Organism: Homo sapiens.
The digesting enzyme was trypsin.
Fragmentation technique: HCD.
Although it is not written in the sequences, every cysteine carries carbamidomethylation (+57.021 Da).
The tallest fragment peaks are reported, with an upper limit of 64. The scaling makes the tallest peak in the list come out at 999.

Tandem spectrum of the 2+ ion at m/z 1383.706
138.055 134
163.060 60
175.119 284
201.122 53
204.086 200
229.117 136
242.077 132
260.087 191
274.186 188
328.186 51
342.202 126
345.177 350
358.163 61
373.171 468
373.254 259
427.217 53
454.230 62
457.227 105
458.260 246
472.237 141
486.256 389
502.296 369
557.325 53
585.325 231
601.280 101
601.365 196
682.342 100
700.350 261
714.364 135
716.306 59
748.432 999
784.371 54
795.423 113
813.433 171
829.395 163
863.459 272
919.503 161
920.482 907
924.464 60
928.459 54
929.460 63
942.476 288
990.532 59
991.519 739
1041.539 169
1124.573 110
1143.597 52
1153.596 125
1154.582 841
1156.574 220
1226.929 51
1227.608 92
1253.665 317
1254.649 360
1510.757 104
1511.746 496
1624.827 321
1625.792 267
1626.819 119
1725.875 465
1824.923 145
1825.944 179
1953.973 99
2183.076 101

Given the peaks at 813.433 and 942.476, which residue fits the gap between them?
gap=129.043; residue=glutamate (E); residue mass=129.043

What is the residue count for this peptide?
It has 25 residues.

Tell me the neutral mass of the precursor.
2765.397 Da, where the mass equals 2 times (m/z − 1.00728).

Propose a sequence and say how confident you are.
#1 GSDIIVDLEVTLEEVYAGN[+0.9840]FVEVVR	0.99

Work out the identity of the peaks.
y1 (175.119), y2 (274.186), y3 (373.254), y4 (502.296), y5 (601.365), y6 (748.432), y7 (863.459), y8 (920.482), y9 (991.519), y10 (1154.582), y11 (1253.665), y13 (1511.746), y14 (1624.827), y15 (1725.875), y16 (1824.923), y17 (1953.973), b3 (260.087), b4 (373.171), b5 (486.256), b6 (585.325), b7 (700.350), b8 (813.433), b9 (942.476), b10 (1041.539), b3-H2O (242.077), b7-H2O (682.342), b8-H2O (795.423), b9-H2O (924.464), b11-H2O (1124.573), a4 (345.177), a5 (458.260), a6 (557.325), internal VT (201.122), internal DI (229.117), internal IVD (328.186), internal DII (342.202), internal DLE (358.163), internal VDLE (457.227)

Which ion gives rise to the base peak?
It is y6 at m/z 748.432: the last 6 residues (FVEVVR), charge 1+.